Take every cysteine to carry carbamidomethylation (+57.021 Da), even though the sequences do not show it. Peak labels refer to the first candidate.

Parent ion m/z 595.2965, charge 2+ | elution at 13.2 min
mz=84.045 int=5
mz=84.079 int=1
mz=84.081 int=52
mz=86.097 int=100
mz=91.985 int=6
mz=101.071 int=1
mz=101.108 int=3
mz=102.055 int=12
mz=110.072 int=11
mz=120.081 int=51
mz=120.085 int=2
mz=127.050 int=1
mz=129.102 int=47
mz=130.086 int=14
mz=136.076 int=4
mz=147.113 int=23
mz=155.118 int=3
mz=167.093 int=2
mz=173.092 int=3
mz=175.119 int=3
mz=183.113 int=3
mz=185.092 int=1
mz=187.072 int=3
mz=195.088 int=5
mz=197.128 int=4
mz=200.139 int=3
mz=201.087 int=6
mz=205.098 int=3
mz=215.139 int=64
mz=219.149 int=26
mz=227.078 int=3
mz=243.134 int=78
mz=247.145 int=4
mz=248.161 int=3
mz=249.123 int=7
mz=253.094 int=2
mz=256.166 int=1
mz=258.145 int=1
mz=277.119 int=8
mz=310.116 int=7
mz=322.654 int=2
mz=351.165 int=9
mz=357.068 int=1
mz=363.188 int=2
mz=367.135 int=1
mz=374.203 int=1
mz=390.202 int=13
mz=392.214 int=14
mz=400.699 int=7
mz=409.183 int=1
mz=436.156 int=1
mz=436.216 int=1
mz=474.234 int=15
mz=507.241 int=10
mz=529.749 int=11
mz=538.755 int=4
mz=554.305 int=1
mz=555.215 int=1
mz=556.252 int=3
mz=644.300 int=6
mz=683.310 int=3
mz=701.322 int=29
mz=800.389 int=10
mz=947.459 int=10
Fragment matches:
147.113	y1 +K
248.161	y2 +T
392.214	y4 +GS
507.241	y5 +D
644.300	y6 +H
322.654	y6(2+)
701.322	y7 +G
351.165	y7(2+)
800.389	y8 +V
400.699	y8(2+)
947.459	y9 +F
474.234	y9(2+)
538.755	y10(2+) +E
243.134	b2 +IE
390.202	b3 +F
129.102	y1-H2O
130.086	y1-NH3
374.203	y4-H2O
683.310	y7-H2O
529.749	y10-H2O(2+)
215.139	a2
167.093	internal-GH-CO
195.088	internal-GH
219.149	internal-FV-CO
247.145	internal-FV
249.123	internal-EF-CO
253.094	internal-HD
277.119	internal-EF
310.116	internal-GHD
367.135	internal-GHDG
409.183	internal-VGHD
84.045	imm E-H2O
84.081	imm K-NH3
86.097	imm L/I
101.108	imm K
102.055	imm E
110.072	imm H
120.081	imm F
Best match: IEFVGHDGSTK (prob. 99%)
Elemental formula: C52H80N14O18
Precursor error: +0.8 ppm
Intensity explained: 91%
Cleavages seen: 9 of 10
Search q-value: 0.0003
Measured neutral mass: 1188.578 Da
Order not fixed by the main ion series: G8-S9

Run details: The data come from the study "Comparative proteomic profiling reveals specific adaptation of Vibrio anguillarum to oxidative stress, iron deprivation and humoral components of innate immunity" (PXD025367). Sample origin: Vibrio anguillarum. The protein sample was treated with trypsin for digestion. Acquisition details: instrument Q Exactive, fragmentation HCD.